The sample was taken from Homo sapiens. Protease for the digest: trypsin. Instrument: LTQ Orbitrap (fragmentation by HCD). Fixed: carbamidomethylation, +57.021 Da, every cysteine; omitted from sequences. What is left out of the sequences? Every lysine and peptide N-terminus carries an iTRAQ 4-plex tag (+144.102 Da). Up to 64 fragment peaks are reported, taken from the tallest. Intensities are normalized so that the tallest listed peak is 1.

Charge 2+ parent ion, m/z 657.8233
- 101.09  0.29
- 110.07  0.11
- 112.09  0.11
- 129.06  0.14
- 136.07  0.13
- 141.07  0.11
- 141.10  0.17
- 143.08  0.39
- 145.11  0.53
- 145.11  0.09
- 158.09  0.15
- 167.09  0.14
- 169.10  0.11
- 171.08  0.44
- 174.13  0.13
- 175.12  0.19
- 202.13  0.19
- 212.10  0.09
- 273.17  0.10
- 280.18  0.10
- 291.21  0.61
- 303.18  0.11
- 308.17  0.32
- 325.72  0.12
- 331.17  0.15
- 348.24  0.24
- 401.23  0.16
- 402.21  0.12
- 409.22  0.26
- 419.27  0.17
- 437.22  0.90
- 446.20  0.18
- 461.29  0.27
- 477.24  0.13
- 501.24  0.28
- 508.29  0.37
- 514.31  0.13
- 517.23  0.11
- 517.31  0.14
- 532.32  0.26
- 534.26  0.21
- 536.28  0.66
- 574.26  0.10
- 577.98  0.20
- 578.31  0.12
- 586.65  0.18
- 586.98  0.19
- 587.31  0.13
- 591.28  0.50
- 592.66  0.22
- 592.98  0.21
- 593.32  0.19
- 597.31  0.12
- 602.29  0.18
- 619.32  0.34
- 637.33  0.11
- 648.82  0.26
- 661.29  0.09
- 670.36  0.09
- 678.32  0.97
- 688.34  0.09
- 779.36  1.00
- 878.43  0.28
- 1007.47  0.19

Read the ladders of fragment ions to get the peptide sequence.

Charge 2+ and m/z 657.8233 put the neutral mass of the precursor at 1313.632 Da.

y-ion ladder, read starting at the C-terminus, from H2O plus a proton (19.018):
y1 175.12: +156.10 = R
y? 477.24: +302.12 = residues left unassigned
y? 534.26: +57.02 = G
y? 591.28: +57.02 = G
y? 678.32: +87.04 = S
y? 779.36: +101.04 = T
y? 878.43: +99.07 = V
y? 1007.47: +129.04 = E
What is left from the last y ion to MH+: 307.17 = Y with the terminal +144.10

b-ion series, N-terminus onward, starting at 1.007 (a proton):
b1 308.17: +307.16 = Y with the terminal +144.10
b2 437.22: +129.05 = E
b3 536.28: +99.06 = V
b4 637.33: +101.05 = T

From these steps alone: YEVTSGG(302.12 Da)R.

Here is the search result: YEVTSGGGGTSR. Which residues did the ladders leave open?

302.12 = GGTS (calculated 302.123)
Calculated mass 1313.633 Da; observed 1313.632 Da.

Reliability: 99%
Marked peaks: imm. R-NH3 = 112.09; imm. Y = 136.07; cleaved tag = 145.11; y1-NH3 = 158.09; y1 = 175.12; a1 = 280.18; b1 = 308.17; y4-H2O = 402.21; a2 = 409.22; b2 = 437.22; y5 = 477.24; a3 = 508.29; y6-NH3 = 517.23; y6 = 534.26; b3 = 536.28; y7-NH3 = 574.26; y7 = 591.28; b4-H2O = 619.32; b4 = 637.33; precursor-H2O^2+ = 648.82; y8-NH3 = 661.29; y8 = 678.32; y9 = 779.36; y10 = 878.43; y11 = 1007.47